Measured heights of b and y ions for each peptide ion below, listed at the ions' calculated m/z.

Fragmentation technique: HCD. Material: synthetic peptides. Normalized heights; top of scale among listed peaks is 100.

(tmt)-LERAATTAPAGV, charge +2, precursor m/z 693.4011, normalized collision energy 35
118.0863	6	y1
175.1077	13	y2
246.1448	15	y3
343.1976	100	y4
343.2543	6	b1
414.2347	11	y5
436.2636	6	b6++
472.2969	7	b2
486.7874	31	b7++
522.3060	72	b8++
570.8323	53	b9++
606.3509	57	b10++
628.3979	4	b3
634.8616	41	b11++
770.4722	3	b5
871.5199	3	b6
914.5054	3	y10
972.5676	12	b7
1043.6046	39	b8
1211.6946	4	b10
1268.7161	2	b11

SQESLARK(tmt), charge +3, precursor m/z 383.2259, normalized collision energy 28
216.0979	11	b2
302.2106	4	y3++
358.7527	4	y4++
376.2757	4	y1
402.2687	27	y5++
466.7899	100	y6++
530.8193	7	y7++

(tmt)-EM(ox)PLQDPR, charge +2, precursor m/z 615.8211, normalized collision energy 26
175.1190	1	y1
272.1717	100	y2
506.2482	2	b2
959.4705	53	b6

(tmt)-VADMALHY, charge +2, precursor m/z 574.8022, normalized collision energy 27
319.1401	34	y2
329.2386	1	b1
432.2242	3	y3
484.2653	43	b7++
515.3027	12	b3
634.3018	6	y5
646.3431	6	b4
717.3802	37	b5
830.4644	100	b6

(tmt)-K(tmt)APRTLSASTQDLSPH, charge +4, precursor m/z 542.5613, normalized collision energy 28
156.0768	88	y1
253.1295	46	y2
340.1616	8	y3
453.2456	12	y4
457.6222	8	b9+++
491.3047	12	b10+++
568.2725	12	y5
572.3333	100	b12+++
610.0280	12	b13+++
639.0386	33	b14+++
642.4136	8	b8++
671.3895	12	b15+++
685.9296	12	b9++
696.3311	4	y6
800.4828	4	b11++
857.9962	25	b12++

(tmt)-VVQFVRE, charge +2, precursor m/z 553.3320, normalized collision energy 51
148.0604	4	y1
304.1616	10	y2
329.2386	100	b1
403.2299	6	y3
428.3070	95	b2
550.2984	4	y4
556.3656	72	b3
678.3569	2	y5
703.4340	6	b4
777.4254	3	y6

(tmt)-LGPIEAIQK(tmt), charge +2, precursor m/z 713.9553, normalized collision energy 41
343.2543	100	b1
376.2757	73	y1
400.2757	76	b2
497.3285	11	b3
504.3343	75	y2
514.3211	1	y7++
610.4125	26	b4
617.4184	32	y3
688.4555	34	y4
739.4551	60	b5
810.4922	43	b6
817.4981	20	y5
923.5764	14	b7
930.5822	4	y6
1027.6349	9	y7
1051.6349	5	b8
1084.6564	18	y8

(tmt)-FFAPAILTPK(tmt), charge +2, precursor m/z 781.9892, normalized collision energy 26
376.2757	5	y1
377.2386	31	b1
473.3285	92	y2
484.8207	2	y7++
524.3070	34	b2
574.3762	30	y3
595.3442	100	b3
687.4603	24	y4
692.3969	2	b4
763.4340	12	b5
800.5443	7	y5
871.5814	3	y6
876.5181	20	b6
968.6342	68	y7
989.6022	18	b7
1039.6713	15	y8
1090.6498	31	b8
1186.7397	12	y9

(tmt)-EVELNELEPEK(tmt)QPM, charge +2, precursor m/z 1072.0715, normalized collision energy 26
247.1111	4	y2
359.2128	8	b1
375.1697	2	y3
458.2812	8	b2
587.3238	12	b3
700.4079	11	b4
732.4276	11	y4
814.4508	7	b5
884.9903	17	b11++
943.4934	12	b6
949.0196	100	b12++
958.5229	43	y6
997.5460	4	b13++
1056.5775	14	b7
1087.5656	9	y7
1185.6200	27	b8
1200.6495	6	y8
1329.6921	2	y9
1411.7155	2	b10
1443.7351	3	y10

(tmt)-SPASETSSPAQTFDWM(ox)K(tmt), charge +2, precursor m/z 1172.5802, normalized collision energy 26
317.2022	73	b1
376.2757	36	y1
485.2921	18	b3
523.3112	18	y2
572.3242	18	b4
701.3668	36	b5
709.3904	100	y3
802.4144	27	b6
824.4174	18	y4
889.4465	27	b7
971.4858	9	y5
976.4785	64	b8
1014.4827	55	y16++
1072.5334	18	y6
1144.5684	9	b10
1272.6270	9	b11
1368.6819	36	y9
1635.7700	27	b14

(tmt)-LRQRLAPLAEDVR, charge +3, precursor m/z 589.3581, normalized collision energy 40
175.1190	31	y1
274.1874	100	y2
343.2543	2	b1
389.2143	2	y3
392.2612	2	b4++
448.8032	1	b5++
484.3218	1	b6++
499.3554	1	b2
532.8481	1	b7++
624.9088	2	b9++
689.4301	7	b10++
746.9435	20	b11++
799.4308	4	y7
870.4680	2	y8
983.5520	1	y9